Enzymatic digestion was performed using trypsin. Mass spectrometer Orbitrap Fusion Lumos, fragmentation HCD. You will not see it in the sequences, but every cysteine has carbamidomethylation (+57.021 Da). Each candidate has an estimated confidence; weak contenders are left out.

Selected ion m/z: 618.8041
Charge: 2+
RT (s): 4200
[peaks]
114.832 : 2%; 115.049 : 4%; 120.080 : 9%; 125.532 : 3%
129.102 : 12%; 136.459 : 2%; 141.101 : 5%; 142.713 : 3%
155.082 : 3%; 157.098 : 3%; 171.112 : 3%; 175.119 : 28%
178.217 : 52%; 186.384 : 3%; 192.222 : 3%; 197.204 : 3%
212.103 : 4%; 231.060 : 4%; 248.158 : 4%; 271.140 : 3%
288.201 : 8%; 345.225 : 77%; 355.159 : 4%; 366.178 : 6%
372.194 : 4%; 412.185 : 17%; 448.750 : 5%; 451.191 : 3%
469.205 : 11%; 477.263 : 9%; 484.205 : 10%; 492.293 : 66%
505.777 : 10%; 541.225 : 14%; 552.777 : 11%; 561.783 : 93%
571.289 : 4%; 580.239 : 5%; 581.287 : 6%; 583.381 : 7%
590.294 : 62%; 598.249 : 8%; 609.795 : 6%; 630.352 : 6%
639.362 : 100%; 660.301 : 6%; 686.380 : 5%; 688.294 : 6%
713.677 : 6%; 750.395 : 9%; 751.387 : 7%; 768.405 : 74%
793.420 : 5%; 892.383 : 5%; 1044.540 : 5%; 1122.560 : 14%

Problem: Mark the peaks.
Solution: 120.080 = imm F, 171.112 = GL internal, 175.119 = y1, 288.201 = y2, 345.225 = y3, 451.191 = b3-H2O, 469.205 = b3, 492.293 = y4, 505.777 = y7 2+, 580.239 = b4-H2O, 598.249 = b4, 609.795 = parent-H2O 2+, 639.362 = y5, 750.395 = y6-H2O, 768.405 = y6, 892.383 = b6

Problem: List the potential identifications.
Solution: (pyro)-QDK(gg)EFFGLR
ID confidence: 0.99

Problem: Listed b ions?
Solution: b3, b4 and b6.

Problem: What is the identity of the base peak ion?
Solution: At m/z 639.362 the ion is y5, which denotes the last 5 residues (FFGLR), charge 1+.